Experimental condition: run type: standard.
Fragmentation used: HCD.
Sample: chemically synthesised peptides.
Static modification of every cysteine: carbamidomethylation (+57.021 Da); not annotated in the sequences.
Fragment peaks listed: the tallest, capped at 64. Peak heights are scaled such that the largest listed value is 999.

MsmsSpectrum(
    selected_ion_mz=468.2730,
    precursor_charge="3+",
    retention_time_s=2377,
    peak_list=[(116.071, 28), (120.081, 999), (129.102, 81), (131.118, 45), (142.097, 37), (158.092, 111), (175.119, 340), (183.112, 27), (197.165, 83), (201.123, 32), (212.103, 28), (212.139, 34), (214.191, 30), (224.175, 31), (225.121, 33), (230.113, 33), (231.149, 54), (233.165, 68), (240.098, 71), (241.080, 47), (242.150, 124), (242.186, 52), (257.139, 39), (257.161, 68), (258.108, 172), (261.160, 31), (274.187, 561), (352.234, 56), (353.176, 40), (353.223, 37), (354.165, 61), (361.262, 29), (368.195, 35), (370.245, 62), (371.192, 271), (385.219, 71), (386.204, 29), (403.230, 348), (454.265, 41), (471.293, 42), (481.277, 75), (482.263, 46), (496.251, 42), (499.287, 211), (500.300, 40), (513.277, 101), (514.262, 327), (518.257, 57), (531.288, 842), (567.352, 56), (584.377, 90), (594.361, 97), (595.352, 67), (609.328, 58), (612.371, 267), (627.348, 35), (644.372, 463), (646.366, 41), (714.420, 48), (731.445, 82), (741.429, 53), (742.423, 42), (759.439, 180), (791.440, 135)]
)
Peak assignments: Imm-F = 120.081, y4 = 531.288, y2 = 274.187, y5 = 644.372, y3 = 403.230, y1 = 175.119, y4-NH3 = 514.262, internal LQE = 371.192, b5 = 612.371, b4 = 499.287, b6 = 759.439, internal QE = 258.108, y6 = 791.440, internal LQ = 242.150, y1-NH3 = 158.092, y4-H2O = 513.277, b5-H2O = 594.361, a5 = 584.377, a6 = 731.445, b4-H2O = 481.277, y3-H2O = 385.219, internal QE-H2O = 240.098, y2-NH3 = 257.161, internal LF-CO = 233.165, b3 = 370.245, internal QELF = 518.257, b3-H2O = 352.234, b6-H2O = 741.429, b2 = 242.186, b4-NH3 = 482.263, a4 = 471.293, y4-H2O^2+ = 257.139, y5-NH3 = 627.348, internal QE-CO = 230.113, b2-H2O = 224.175, internal LF = 261.160, a2 = 214.191, y3-NH3 = 386.204
Candidates: {"KLQELFLQEVR": "99%"}
PTMs: none
Chemical formula: C64H107N17O18
Monoisotopic mass: 1401.7980 Da
Share of listed intensity explained: 85%
Cleavages seen: 9 of 10
Residues the ladder does not order: K1-L2